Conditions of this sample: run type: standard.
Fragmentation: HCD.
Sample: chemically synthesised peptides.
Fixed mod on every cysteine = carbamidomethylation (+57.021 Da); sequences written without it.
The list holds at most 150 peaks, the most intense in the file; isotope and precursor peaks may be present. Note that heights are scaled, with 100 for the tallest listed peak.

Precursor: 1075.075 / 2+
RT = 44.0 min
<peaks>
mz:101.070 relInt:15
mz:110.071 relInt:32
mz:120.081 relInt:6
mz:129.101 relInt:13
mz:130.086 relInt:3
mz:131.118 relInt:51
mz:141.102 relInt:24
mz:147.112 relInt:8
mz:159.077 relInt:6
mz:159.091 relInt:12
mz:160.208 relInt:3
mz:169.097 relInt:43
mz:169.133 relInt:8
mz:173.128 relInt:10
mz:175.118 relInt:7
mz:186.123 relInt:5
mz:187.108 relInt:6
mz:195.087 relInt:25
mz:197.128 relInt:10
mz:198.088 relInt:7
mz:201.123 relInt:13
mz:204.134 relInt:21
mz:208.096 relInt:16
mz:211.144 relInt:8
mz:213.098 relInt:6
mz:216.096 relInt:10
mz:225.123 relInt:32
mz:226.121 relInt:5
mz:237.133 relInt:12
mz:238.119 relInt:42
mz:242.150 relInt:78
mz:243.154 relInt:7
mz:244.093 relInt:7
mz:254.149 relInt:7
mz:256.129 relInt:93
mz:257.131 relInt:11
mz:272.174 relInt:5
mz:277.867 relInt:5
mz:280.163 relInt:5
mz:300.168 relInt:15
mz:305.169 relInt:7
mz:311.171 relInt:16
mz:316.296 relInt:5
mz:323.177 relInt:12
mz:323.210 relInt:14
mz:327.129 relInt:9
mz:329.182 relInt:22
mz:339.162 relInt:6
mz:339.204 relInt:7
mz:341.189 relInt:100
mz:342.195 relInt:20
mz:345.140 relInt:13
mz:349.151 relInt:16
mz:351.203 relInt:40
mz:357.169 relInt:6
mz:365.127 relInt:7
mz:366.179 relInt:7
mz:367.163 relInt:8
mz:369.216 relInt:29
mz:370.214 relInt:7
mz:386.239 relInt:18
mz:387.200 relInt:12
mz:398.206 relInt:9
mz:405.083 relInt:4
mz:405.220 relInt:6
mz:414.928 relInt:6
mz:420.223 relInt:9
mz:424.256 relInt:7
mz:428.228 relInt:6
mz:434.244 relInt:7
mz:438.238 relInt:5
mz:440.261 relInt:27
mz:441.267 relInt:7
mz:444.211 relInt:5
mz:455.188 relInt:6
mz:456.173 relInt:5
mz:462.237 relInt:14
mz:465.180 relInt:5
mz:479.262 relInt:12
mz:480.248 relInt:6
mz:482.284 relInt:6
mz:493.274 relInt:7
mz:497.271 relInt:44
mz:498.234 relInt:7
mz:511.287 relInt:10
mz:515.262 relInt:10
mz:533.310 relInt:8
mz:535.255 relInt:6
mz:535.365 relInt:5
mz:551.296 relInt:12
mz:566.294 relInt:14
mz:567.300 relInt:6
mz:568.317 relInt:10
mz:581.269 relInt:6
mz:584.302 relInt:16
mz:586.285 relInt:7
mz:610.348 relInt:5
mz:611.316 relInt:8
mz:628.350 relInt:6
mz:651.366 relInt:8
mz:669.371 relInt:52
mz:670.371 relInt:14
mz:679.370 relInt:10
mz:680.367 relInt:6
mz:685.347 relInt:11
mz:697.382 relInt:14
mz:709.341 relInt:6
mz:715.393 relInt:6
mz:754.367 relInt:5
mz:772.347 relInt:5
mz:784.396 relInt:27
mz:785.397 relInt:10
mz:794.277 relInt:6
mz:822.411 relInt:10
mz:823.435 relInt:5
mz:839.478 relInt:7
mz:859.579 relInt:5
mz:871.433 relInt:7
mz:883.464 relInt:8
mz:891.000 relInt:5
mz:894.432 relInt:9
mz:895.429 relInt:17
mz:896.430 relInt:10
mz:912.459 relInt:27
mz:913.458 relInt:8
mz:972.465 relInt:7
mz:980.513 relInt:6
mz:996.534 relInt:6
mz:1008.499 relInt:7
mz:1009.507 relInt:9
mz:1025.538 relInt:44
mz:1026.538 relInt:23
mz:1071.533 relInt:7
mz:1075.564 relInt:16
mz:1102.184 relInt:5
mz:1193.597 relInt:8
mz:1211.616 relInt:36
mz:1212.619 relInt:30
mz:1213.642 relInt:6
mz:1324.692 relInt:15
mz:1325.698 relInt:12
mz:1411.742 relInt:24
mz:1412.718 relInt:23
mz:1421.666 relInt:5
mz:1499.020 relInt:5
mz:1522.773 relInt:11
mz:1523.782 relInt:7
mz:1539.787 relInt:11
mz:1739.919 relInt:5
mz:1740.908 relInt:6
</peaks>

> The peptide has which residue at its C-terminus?
Lysine (K)

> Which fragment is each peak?
147.112 = y1; 204.134 = y2; 341.189 = y3; 440.261 = y4; 568.317 = y5; 669.371 = y6; 784.396 = y7; 912.459 = y8; 1025.538 = y9; 1211.616 = y10; 1324.692 = y11; 1411.742 = y12; 1539.787 = y13; 1739.919 = y15; 242.150 = b2; 339.204 = b3; 497.271 = b5; 610.348 = b6; 129.101 = y1-H2O; 130.086 = y1-NH3; 186.123 = y2-H2O; 187.108 = y2-NH3; 551.296 = y5-NH3; 651.366 = y6-H2O; 894.432 = y8-H2O; 895.429 = y8-NH3; 1008.499 = y9-NH3; 1193.597 = y10-H2O; 1522.773 = y13-NH3; 1009.507 = y18-H2O²⁺; 225.123 = b2-NH3; 479.262 = b5-H2O; 480.248 = b5-NH3; 141.102 = internal PA-CO; 159.077 = internal AS; 169.097 = internal PA; 173.128 = internal SL-CO; 195.087 = internal HG; 198.088 = internal QS-H2O; 201.123 = internal SL; 216.096 = internal QS; 237.133 = internal VH; 238.119 = internal PAS-H2O; 244.093 = internal QD; 256.129 = internal PAS; 272.174 = internal LW-CO; 300.168 = internal LW; 311.171 = internal SLQ-H2O; 327.129 = internal QDT-H2O; 329.182 = internal SLQ; 345.140 = internal QDT; 369.216 = internal PASL; 387.200 = internal SLW; 428.228 = internal WLQ; 444.211 = internal DTQV; 515.262 = internal QSLW; 584.302 = internal PASLQS; 101.070 = imm(Q); 110.071 = imm(H); 159.091 = imm(W); 243.154 = b2+i; 257.131 = internal PAS+i; 342.195 = y3+i; 441.267 = y4+i; 670.371 = y6+i; 785.397 = y7+i; 896.430 = y8-NH3+i; 913.458 = y8+i; 1026.538 = y9+i; 1212.619 = y10+i; 1325.698 = y11+i; 1523.782 = y13-NH3+i; 1740.908 = y15+i

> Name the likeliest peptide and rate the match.
1) LQPASLQSLWLQDTQVHGK (prob. 0.99)

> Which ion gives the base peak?
That peak, m/z 341.189, is y3: the last 3 residues (HGK), charge 1+.

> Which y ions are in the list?
y1, y2, y3, y4, y5, y6, y7, y8, y9, y10, y11, y12, y13 and y15.

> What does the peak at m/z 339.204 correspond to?
Assignment for m/z 339.204: b3, i.e. the first 3 residues (LQP), charge 1+.